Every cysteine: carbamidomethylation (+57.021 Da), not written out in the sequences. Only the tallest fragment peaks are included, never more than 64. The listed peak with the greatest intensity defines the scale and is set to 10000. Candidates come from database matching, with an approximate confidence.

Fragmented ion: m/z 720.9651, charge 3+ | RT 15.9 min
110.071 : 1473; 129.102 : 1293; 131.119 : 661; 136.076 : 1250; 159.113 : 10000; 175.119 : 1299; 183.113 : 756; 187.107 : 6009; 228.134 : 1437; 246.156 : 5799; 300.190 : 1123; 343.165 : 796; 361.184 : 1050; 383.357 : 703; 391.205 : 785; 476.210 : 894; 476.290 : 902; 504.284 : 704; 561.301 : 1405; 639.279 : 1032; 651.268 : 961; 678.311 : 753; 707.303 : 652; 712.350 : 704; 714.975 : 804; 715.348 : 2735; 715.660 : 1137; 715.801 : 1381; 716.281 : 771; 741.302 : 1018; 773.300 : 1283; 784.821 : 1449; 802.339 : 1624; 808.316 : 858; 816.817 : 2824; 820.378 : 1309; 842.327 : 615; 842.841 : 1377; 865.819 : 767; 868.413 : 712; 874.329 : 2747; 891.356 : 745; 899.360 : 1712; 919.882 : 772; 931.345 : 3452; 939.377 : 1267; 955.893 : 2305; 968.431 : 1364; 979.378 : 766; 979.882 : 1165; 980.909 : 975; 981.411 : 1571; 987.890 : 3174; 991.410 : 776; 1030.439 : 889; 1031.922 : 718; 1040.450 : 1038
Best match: SVLNDSDENM(ox)THYYDDAR
Conf.: 99%
PTMs: oxidation on M10; Monoisotopic mass: 2159.8702 Da; Precursor mass error: +1.5 ppm; Explained intensity: 65%; Bonds covered: 13 of 17; Precursor neutral mass: 2159.873 Da; Residues whose order the peaks leave open: S1-V2, D7-E8, N9-M10, T11-H12
Interpreted peaks: 110.071: imm(H), 136.076: imm(Y), 159.113: a(2), 175.119: y(1), 187.107: b(2), 228.134: int LN, 246.156: y(2), 300.190: b(3), 361.184: y(3), 476.210: y(4), 639.279: y(5), 651.268: y(10)++, 741.302: y(12)-CH4SO++, 773.300: y(12)++, 784.821: y(13)-CH4SO++, 802.339: y(6), 808.316: y(13)-NH3++, 816.817: y(13)++, 842.327: y(14)-CH4SO++, 865.819: y(14)-NH3++, 874.329: y(14)++, 931.345: y(15)++, 955.893: y(16)-CH4SO++, 979.378: y(16)-NH3++, 979.882: y(16)-NH3++ iso1, 987.890: y(16)++, 1040.450: y(8)

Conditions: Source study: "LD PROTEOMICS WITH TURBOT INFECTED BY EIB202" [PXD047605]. Organism: Scophthalmus maximus. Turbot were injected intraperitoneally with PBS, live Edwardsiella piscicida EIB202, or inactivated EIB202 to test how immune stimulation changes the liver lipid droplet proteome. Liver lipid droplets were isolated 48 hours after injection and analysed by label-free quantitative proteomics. Recorded for this sample: material: liver lipid droplets; time: 48 hours post-injection; treatment: PBS injection (control). The proteins underwent trypsin digestion. Recorded with HCD fragmentation (instrument: Q Exactive HF).